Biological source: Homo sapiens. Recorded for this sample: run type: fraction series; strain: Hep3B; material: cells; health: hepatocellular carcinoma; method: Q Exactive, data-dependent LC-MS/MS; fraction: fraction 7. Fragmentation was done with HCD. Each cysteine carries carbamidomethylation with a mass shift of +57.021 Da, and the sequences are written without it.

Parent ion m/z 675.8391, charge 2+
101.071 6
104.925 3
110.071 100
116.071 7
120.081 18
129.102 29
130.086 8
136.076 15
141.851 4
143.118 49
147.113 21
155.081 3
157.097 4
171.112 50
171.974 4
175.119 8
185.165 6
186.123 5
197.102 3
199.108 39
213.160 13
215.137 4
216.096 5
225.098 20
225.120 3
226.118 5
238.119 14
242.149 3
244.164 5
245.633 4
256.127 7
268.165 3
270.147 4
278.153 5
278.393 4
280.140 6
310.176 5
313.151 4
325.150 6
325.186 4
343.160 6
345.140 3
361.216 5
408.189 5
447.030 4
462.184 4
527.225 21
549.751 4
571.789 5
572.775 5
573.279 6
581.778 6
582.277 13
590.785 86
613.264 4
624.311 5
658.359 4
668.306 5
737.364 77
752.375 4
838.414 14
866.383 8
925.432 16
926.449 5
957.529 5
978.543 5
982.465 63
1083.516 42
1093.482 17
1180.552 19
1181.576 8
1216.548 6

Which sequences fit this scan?
GLPTGSTPLGCYK
Chance of being right: 0.99
Lower-ranked matches: none close

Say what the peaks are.
147.113 y1 | 310.176 y2 | 527.225 y4 | 737.364 y6 | 838.414 y7 | 925.432 y8 | 982.465 y9 | 1083.516 y10 | 1180.552 y11 | 590.785 y11^2 | 171.112 b2 | 268.165 b3 | 129.102 y1-18 | 130.086 y1-17 | 581.778 y11-18^2 | 582.277 y11-17^2 | 143.118 a2 | 199.108 internal PT | 238.119 internal PTG-18 | 256.127 internal PTG | 343.160 internal PTGS | 136.076 imm(Y)

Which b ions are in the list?
b2 and b3.